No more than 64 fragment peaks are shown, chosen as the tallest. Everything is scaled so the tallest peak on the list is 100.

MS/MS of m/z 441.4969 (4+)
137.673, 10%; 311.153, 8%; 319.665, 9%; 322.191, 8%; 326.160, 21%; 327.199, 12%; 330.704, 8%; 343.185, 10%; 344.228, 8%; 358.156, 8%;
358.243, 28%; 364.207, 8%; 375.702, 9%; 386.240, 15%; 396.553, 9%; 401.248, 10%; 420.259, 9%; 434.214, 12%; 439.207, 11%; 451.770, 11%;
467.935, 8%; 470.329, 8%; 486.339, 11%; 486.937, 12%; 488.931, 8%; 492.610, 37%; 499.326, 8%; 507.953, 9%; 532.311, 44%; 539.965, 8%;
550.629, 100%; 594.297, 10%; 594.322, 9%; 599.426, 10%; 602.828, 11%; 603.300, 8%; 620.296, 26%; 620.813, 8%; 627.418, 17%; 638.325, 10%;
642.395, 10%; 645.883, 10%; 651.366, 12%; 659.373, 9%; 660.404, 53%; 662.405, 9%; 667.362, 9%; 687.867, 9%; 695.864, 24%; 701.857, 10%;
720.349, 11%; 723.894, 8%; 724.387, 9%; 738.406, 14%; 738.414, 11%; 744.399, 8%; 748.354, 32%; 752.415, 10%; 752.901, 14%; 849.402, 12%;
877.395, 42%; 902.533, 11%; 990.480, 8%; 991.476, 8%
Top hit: IWRYNQELKSKGIQ 99%
Mods: none
Formula: C80H127N23O22
Monoisotopic mass: 1761.9526 Da
Mass error: +3.3 ppm
Bonds covered: 7 of 13
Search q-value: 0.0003
Residues whose order the peaks leave open: W2-Q6, S10-K11, I13-Q14
Peak assignments:
  532.311 y5+
  660.404 y6+
  330.704 y6++
  902.533 y8+
  451.770 y8++
  550.629 y13+++
  990.480 b7+
  723.894 b11++
  752.415 b12++
  642.395 y6-H2O+
  322.191 y6-NH3++
  344.228 internal-KSK
  386.240 internal-SKGI
  401.248 internal-KSKG
  434.214 internal-RYN
  620.296 internal-WRYN
  991.476 b7+ isotope

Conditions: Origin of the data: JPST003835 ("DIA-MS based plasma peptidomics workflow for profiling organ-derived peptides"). The sample was prepared from Mus musculus. Sample details: material: kidney; extract: endogenous peptide extract. Take into account that no protease digestion was applied to these peptides. The data come from timsTOF HT.